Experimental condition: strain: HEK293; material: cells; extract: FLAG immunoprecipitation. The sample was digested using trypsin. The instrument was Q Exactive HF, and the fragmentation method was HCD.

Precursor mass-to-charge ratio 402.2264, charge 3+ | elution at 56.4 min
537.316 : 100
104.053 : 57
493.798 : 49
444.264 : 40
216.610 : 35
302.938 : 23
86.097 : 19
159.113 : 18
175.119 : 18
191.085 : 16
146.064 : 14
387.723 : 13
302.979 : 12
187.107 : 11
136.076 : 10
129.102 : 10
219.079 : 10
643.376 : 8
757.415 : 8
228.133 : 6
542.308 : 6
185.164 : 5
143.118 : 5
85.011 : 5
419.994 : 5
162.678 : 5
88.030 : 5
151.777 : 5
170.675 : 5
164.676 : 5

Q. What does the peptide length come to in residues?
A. 10 amino acid residues.

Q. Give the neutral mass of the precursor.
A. Using (m/z − 1.00728) × 3, the mass is 1203.657 Da.

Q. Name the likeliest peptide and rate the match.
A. MSVLNMVVRR 99%

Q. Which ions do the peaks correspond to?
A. y9^2+ (537.32); Imm-M (104.05); y8^2+ (493.80); y7^2+ (444.26); Imm-L/I (86.10); internal SV-CO (159.11); y1 (175.12); a2 (191.09); y6^2+ (387.72); internal SV (187.11); b2 (219.08); y6-NH3 (757.42); internal LN (228.13)

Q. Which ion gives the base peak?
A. The ion y9^2+ accounts for m/z 537.316: the last 9 residues (SVLNMVVRR), charge 2+.

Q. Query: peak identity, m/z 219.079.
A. The peak at m/z 219.079 is assigned to b2, which represents the first 2 residues (MS), charge 1+.

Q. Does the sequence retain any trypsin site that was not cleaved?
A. The enzyme failed to cut after R9, giving a count of 1.

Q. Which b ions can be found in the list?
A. b2.